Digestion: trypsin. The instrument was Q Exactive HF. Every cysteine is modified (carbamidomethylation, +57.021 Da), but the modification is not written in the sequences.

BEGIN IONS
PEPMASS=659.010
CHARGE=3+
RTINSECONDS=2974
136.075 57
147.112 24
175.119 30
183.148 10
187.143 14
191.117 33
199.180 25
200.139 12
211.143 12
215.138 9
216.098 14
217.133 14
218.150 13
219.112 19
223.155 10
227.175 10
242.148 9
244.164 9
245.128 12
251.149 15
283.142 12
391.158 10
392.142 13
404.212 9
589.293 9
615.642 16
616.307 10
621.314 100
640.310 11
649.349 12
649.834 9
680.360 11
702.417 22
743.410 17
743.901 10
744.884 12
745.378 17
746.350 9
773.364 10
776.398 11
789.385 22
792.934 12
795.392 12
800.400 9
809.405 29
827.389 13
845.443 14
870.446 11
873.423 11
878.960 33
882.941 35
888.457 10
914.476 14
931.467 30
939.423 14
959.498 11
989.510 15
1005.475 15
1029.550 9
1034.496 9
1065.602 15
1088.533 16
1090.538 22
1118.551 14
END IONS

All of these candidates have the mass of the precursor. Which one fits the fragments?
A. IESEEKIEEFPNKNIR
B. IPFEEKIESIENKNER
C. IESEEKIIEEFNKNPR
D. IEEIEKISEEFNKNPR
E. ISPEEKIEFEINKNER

B, sequence IPFEEKIESIENKNER. b and y ions that find a matching peak: 2 for A, 10 for B, 3 for C, 3 for D and 2 for E.

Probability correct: 99%
Peak identities:
m/z 175.119: y1
m/z 183.148: a2
m/z 211.143: b2
m/z 621.314: y15+++
m/z 649.834: b11-NH3++
m/z 680.360: y11++
m/z 744.884: y12++
m/z 789.385: y6
m/z 800.400: y13-H2O++
m/z 809.405: y13++
m/z 882.941: y14++
m/z 931.467: y15++
m/z 989.510: y8
m/z 1118.551: y9